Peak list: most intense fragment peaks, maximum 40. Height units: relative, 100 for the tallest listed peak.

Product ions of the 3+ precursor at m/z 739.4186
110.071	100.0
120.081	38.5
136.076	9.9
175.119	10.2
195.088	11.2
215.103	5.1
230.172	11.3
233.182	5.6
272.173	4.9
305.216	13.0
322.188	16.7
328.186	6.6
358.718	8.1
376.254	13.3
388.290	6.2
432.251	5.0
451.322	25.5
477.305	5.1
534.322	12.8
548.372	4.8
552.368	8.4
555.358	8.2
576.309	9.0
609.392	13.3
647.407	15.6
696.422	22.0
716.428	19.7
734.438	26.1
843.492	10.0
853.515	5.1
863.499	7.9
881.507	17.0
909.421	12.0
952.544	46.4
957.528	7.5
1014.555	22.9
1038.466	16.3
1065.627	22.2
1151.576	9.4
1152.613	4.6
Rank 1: (+304.21)-ATGISFAIHGNFSGTK(+304.21)
Estimated probability: 99%
Elemental formula: C88[13C]14H160N22[15N]4O28
Intensity explained: 79%
Backbone bonds with an ion: 15 of 15
Protein: Splicing factor 3B subunit 3 (SF3B3, Q15393)
Observed mass: 2215.234 Da
Fragment ions:
451.32,y1
552.37,y2
609.39,y3
696.42,y4
843.49,y5
957.53,y6
1014.56,y7
576.31,y8++
376.25,b1
477.31,b2
534.32,b3
647.41,b4
734.44,b5
881.51,b6
952.54,b7
1065.63,b8
716.43,b5-H2O
863.50,b6-H2O
853.52,a6
195.09,internal-HG
322.19,internal-AIH
110.07,imm H
120.08,imm F
305.22,tag ion

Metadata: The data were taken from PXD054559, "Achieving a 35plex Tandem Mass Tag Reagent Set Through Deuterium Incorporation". Sample: Homo sapiens. The enzyme used for digestion was trypsin. Acquired with HCD fragmentation.